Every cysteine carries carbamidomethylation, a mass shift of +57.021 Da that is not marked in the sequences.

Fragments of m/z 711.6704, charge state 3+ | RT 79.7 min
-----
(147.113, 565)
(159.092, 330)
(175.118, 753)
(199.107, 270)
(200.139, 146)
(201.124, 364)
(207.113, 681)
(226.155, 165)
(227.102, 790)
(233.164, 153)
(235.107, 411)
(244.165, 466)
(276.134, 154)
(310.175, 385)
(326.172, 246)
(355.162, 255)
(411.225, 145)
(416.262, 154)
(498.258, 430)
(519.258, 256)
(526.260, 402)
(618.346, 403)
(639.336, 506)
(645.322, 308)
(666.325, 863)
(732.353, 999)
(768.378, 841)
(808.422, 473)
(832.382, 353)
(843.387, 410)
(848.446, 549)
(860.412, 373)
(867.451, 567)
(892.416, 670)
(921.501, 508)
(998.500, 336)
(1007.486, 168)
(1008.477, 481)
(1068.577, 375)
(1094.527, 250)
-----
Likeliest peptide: KQDFFPEFSFQSFSTYK [99%]
Modifications: none
Precursor mass error: +0.1 ppm
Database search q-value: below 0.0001
Stretches of unproven order: K1-F4, P6-E7
Fragment ions: y1 = 147.113, y2 = 310.175, y3 = 411.225, y4 = 498.258, y5 = 645.322, y6 = 732.353, y7 = 860.412, y8 = 1007.486, y9 = 1094.527, b4 = 519.258, b5 = 666.325, b7 = 892.416, y7-NH3 = 843.387, b3-NH3 = 355.162

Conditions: The origin of the sample is Arabidopsis thaliana. The protease here was trypsin. Recorded on Q Exactive.